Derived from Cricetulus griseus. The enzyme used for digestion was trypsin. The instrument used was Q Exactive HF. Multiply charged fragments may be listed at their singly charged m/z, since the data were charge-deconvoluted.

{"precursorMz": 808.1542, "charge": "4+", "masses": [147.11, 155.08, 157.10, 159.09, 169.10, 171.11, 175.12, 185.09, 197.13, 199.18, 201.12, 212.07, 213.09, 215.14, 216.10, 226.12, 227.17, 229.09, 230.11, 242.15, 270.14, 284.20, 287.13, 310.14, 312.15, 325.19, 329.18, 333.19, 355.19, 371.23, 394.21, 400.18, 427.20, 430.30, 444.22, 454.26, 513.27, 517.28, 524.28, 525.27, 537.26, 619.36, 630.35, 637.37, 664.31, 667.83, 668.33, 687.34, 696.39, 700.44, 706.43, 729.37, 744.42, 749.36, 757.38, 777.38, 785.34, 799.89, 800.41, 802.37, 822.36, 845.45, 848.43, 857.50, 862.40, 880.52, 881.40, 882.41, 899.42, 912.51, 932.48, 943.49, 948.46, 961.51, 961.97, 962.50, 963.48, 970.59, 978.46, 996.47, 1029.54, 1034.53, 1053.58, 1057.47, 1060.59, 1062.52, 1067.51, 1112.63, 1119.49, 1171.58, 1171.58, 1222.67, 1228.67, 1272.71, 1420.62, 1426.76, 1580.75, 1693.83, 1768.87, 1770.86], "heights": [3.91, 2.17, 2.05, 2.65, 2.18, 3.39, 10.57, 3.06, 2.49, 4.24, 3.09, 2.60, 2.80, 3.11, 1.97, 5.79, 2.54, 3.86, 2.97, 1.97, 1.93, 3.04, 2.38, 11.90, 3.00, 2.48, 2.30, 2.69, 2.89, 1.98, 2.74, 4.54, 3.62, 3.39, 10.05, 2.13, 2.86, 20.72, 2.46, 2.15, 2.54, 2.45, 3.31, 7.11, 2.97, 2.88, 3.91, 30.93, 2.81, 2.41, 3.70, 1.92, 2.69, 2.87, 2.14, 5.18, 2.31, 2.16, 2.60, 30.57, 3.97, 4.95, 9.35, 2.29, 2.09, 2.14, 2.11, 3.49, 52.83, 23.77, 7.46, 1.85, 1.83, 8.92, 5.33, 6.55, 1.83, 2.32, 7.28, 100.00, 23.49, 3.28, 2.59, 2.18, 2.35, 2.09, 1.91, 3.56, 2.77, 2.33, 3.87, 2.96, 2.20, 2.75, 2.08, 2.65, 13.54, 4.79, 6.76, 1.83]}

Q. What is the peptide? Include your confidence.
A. VTSVHLPDNAHYYTIGPGMFPSSQIPSWK (0.90)

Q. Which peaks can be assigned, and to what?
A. y1+ at 147.11, Imm-W at 159.09, b2+ at 201.12, b3-H2O+ at 270.14, internal-IGPG at 325.19, internal-SQI at 329.18, y2+ at 333.19, internal-PSSQI at 513.27, y4+ at 517.28, b5+ at 524.28, b6-H2O+ at 619.36, y5+ at 630.35, b6+ at 637.37, b12++ at 667.83, b12++ isotope at 668.33, b13++ at 749.36, b14++ at 799.89, y7+ at 845.45, y8+ at 932.48, y17++ at 948.46, b18++ at 961.97, b9+ at 963.48, y9+ at 1029.54, b10+ at 1034.53, b11+ at 1171.58, b14-H2O+ at 1580.75, b15-H2O+ at 1693.83, b16+ at 1768.87

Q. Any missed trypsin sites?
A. The peptide contains none.

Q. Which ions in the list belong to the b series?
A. b2, b5, b6, b9, b10, b11, b12, b13, b14, b16 and b18.